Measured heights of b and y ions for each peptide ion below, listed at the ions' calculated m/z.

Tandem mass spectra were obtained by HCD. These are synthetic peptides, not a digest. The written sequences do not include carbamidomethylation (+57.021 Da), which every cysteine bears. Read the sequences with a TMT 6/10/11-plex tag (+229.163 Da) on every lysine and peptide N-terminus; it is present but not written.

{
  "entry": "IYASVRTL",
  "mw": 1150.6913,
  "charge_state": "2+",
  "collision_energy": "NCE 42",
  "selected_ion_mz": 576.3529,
  "ms2": [[132.102,15,"y1"],[233.150,25,"y2"],[323.698,7,"y6^2+"],[343.254,56,"b1"],[389.251,11,"y3"],[460.282,24,"b6^2+"],[488.319,11,"y4"],[506.318,49,"b2"],[510.806,9,"b7^2+"],[575.351,12,"y5"],[577.355,69,"b3"],[646.388,46,"y6"],[664.387,100,"b4"],[763.455,23,"b5"],[809.452,56,"y7"]]
}

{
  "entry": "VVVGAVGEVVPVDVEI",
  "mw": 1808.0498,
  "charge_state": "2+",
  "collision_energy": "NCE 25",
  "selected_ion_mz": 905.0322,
  "ms2": [[261.145,4,"y2"],[329.239,1,"b1"],[360.213,2,"y3"],[428.307,2,"b2"],[475.240,3,"y4"],[527.375,4,"b3"],[655.434,6,"b5"],[671.361,65,"y6"],[754.502,13,"b6"],[770.429,16,"y7"],[811.524,2,"b7"],[940.567,12,"b8"],[1039.635,27,"b9"],[1138.703,100,"b10"],[1334.824,3,"b12"],[1449.851,1,"b13"],[1548.920,1,"b14"]]
}

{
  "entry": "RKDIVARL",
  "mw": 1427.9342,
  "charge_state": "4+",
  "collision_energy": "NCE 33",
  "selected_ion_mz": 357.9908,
  "ms2": [[193.639,1,"b1^2+"],[248.515,2,"b2^3+"],[286.857,100,"b3^3+"],[324.552,2,"b4^3+"],[357.574,1,"b5^3+"],[359.240,11,"y3"],[429.782,2,"b3^2+"],[458.309,22,"y4"],[571.393,14,"y5"]]
}

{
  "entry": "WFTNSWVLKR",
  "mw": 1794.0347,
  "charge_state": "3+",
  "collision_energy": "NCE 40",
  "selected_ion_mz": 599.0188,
  "ms2": [[175.119,100,"y1"],[323.234,6,"y3^2+"],[372.768,6,"y4^2+"],[416.250,40,"b1"],[465.808,6,"y5^2+"],[509.324,4,"y6^2+"],[532.377,4,"y2"],[563.318,33,"b2"],[616.869,12,"y8^2+"],[645.461,8,"y3"],[664.366,25,"b3"],[690.404,50,"y9^2+"],[744.529,15,"y4"],[778.409,35,"b4"],[810.969,25,"b9^2+"],[865.441,56,"b5"],[930.609,8,"y5"],[1017.641,12,"y6"],[1051.520,15,"b6"],[1131.684,8,"y7"],[1150.588,12,"b7"],[1232.731,25,"y8"],[1379.800,12,"y9"]]
}

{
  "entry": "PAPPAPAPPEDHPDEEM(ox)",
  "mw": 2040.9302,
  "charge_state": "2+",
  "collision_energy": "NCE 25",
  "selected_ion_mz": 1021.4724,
  "ms2": [[398.260,100,"b2"],[495.313,6,"b3"],[636.218,65,"y5"],[663.403,34,"b5"],[703.867,10,"b12^2+"],[773.277,17,"y6"],[809.907,27,"b14^2+"],[822.846,9,"y15^2+"],[831.493,57,"b7"],[874.428,19,"b15^2+"],[888.304,7,"y7"],[938.949,24,"b16^2+"],[1154.641,6,"b10"],[1211.452,20,"y10"],[1269.668,7,"b11"],[1379.542,5,"y12"],[1406.727,18,"b12"],[1644.685,7,"y15"]]
}